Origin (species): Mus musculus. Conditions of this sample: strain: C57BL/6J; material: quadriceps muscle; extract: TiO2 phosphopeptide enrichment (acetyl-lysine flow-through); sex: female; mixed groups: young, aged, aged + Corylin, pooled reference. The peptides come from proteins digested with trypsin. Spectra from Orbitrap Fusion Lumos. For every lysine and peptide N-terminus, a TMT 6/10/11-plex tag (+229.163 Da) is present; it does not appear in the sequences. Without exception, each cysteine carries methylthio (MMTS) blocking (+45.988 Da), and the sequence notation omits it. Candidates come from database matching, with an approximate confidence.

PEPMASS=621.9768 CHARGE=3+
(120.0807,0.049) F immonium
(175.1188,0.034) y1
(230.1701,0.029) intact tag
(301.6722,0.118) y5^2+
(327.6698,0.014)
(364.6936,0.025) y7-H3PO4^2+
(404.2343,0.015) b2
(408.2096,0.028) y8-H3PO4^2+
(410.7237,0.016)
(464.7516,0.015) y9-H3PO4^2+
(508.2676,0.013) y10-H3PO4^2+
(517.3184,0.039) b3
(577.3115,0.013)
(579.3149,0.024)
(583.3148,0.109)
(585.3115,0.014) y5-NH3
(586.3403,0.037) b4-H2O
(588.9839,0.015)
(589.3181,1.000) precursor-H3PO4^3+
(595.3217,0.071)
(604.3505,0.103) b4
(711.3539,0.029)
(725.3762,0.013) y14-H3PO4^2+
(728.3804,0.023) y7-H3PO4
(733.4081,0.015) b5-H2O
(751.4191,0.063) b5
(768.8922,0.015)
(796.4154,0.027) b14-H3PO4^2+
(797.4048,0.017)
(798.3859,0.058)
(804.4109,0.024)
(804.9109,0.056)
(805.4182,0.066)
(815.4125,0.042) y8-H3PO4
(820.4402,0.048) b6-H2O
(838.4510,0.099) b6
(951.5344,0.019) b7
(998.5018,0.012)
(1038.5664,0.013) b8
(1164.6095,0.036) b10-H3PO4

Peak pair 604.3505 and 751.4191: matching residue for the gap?
The spacing of 147.0686 matches phenylalanine (F), whose residue mass is 147.0684.

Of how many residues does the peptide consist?
Peptide length = 15 residues.

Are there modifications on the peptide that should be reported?
Yes, it carries phosphorylation on S10.

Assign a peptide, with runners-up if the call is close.
- SSLSFSLSGS[Phospho]PSSRR (98%)

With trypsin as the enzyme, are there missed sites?
Uncut after R14; total 1.

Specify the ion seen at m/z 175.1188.
Peak at m/z 175.1188, assigned y1: the last residue (R), charge 1+.

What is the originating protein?
Unconventional myosin-XVIIIa (Myo18a, A0A4Y5WWJ7), residues 2109 to 2123.